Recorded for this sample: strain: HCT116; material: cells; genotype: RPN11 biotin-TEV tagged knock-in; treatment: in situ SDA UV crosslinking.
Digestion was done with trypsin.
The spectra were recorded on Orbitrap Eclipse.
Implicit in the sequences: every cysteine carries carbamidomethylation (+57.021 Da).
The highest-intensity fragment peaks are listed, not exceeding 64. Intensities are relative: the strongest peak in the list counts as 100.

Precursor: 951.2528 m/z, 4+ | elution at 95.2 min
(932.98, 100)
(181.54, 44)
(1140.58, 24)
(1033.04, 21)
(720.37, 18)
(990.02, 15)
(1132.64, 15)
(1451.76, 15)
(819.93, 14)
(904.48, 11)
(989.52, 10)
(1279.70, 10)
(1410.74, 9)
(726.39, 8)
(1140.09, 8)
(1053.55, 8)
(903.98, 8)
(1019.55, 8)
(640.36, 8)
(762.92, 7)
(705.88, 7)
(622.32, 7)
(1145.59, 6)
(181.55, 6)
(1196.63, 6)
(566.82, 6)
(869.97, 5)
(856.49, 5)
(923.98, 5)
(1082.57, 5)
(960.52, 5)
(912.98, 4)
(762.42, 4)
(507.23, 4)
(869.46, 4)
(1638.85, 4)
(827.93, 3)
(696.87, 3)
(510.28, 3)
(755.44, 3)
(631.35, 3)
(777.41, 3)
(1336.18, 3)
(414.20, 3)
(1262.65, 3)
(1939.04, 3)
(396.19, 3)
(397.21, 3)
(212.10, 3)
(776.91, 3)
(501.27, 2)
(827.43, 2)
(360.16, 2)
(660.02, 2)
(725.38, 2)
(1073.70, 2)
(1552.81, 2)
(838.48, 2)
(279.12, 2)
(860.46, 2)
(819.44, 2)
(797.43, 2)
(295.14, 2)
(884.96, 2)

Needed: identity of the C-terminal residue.
R (arginine).

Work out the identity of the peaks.
y6 = 720.37, y7 +V = 819.44, y9 +PH = 1053.55, y10 +S = 1140.58, y13 +PTI = 1451.76, y13++ = 726.39, y14 +T = 1552.81, y14++ = 776.91, y15++ +T = 827.43, y17++ +PN = 932.98, y17+++ = 622.32, y18++ +L = 989.52, y18+++ = 660.02, y19++ +S = 1033.04, y20++ +V = 1082.57, y21++ +D = 1140.09, y22++ +I = 1196.63, b7 = 755.44, b8 +T = 856.49, b9 +Y = 1019.55, b9++ = 510.28, b10 +I = 1132.64, b10++ = 566.82, b11 +F = 1279.70, b11++ = 640.36, b12 +M = 1410.74, b12++ = 705.88, b13++ +I = 762.42, b14 +D = 1638.85, b14++ = 819.93, b15++ +V = 869.46, b16++ +S = 912.98, y17-H2O++ = 923.98, b8-H2O = 838.48, b9-H2O++ = 501.27, b11-H2O++ = 631.35, b12-H2O++ = 696.87, b15-H2O++ = 860.46, b16-H2O++ = 903.98, b17-H2O++ = 960.52, int PN = 212.10, int FM = 279.12, int MID = 360.16, int PNTT = 414.20, int FMID = 507.23, b13++ isotope = 762.92, y14++ isotope = 777.41, y15++ isotope = 827.93, b15++ isotope = 869.97, b16-H2O++ isotope = 904.48, y18++ isotope = 990.02

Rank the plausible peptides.
ERIGSVLTYIFMIDVSLPNTTPTISPHVPEFTAR
How sure: 99%

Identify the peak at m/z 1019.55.
m/z 1019.55 is labelled b9, which refers to the first 9 residues (ERIGSVLTY), charge 1+.

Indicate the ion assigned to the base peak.
That's y17++ at m/z 932.98, in other words the last 17 residues (PNTTPTISPHVPEFTAR), charge 2+.

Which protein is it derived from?
Proteasome activator complex subunit 4 (PSME4, Q14997), residues 1503 to 1536.

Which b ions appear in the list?
b7, b8, b9, b10, b11, b12, b13, b14, b15 and b16.